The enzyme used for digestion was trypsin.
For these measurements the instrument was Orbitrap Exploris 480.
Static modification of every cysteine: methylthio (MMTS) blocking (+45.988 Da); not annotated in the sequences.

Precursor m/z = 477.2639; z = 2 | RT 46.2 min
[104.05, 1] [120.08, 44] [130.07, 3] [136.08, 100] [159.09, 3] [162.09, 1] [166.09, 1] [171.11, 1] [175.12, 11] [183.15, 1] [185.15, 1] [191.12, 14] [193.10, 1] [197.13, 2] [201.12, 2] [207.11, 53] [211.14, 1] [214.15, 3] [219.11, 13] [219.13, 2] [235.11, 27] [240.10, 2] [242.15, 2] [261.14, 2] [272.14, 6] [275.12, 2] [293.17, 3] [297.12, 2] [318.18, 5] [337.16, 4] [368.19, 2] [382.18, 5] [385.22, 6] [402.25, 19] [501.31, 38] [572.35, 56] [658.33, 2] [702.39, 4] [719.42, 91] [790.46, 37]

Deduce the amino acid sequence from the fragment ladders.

Precursor neutral mass is 952.513 Da (m/z 477.2639, charge state 2+).

y ladder (C-terminus first), start = water + proton (19.018):
y1 175.12: +156.10 = R
y3 402.25: +227.13 = tentatively A + R, or L/I + N, or Q + V, order unknown
y4 501.31: +99.06 = V
y5 572.35: +71.04 = A
y6 719.42: +147.07 = F
y7 790.46: +71.04 = A
What is left from the last y ion to MH+: 163.06 = Y

b ions: N-terminus first, starting mass one proton (1.007):
b2 235.11: +234.10 = tentatively A + Y, or F + S, or H + P, order unknown
b3 382.18: +147.07 = F

These steps get as far as YAFAV(227.13 Da)R, leaving the gaps open.

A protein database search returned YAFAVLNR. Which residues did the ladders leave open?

227.13: LN, 227.127 by calculation
Total: 952.513 Da calculated, 952.513 Da from the precursor.

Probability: 99%
Ion assignments:
136.08: Y immonium
719.42: y(6)
572.35: y(5)
207.11: a(2)
120.08: F immonium
501.31: y(4)
790.46: y(7)
235.11: b(2)
402.25: y(3)
191.12: int AF-CO
219.11: int AF
175.12: y(1)
272.14: y(2)-NH3
385.22: y(3)-NH3
382.18: b(3)
318.18: int FAV
702.39: y(6)-NH3
171.11: int AV